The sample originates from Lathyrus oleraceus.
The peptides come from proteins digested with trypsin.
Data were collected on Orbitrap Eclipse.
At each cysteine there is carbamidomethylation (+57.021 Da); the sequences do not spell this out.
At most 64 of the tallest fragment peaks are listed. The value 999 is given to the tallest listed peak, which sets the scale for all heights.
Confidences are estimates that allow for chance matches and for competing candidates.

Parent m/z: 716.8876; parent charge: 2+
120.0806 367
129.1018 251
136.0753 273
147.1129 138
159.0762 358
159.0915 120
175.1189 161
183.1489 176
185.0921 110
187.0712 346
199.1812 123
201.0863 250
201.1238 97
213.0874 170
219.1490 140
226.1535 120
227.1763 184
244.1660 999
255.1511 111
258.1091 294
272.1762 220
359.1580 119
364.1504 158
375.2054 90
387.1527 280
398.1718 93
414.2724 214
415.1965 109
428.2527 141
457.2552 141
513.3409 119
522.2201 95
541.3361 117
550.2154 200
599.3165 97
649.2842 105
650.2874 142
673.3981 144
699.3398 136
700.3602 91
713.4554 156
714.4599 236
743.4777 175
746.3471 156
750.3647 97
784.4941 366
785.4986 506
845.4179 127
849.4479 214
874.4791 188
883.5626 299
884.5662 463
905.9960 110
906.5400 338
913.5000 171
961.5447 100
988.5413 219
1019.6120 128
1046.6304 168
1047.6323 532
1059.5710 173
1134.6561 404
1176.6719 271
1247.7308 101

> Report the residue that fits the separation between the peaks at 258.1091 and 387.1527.
Peak-to-peak difference 129.0436; matches glutamate (E), residue mass 129.0426.

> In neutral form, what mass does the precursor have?
M = (m/z − 1.00728) × 2 = 1431.761 Da.

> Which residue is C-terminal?
Lysine [K].

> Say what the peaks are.
147.1129: y1 +K
244.1660: y2 +P
414.2724: y4 +GI
513.3409: y5 +V
713.4554: y7 +SL
784.4941: y8 +A
883.5626: y9 +V
1046.6304: y10 +Y
187.0712: b2 +N[Deamidated]A
258.1091: b3 +A
387.1527: b4 +E
550.2154: b5 +Y
649.2842: b6 +V
129.1018: y1-H2O
226.1535: y2-H2O
159.0762: a2
359.1580: a4
522.2201: a5
364.1504: int(AEY)
136.0753: imm. Y

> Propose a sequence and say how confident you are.
1) N[Deamidated]AAEYVASLVGIPK (confidence 0.99)

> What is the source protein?
Polyamine N-acetyltransferase 1 (KIW84_072501, A0A9D4VMG0, Pisum sativum), residues 753 to 766.

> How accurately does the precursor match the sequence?
The calculated value is m/z 716.8877, and the resulting error is -0.2 ppm.

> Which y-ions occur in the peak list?
y1, y2, y4, y5, y7, y8, y9 and y10.

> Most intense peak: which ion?
What appears at m/z 244.1660 is y2, namely the last 2 residues (PK), charge 1+.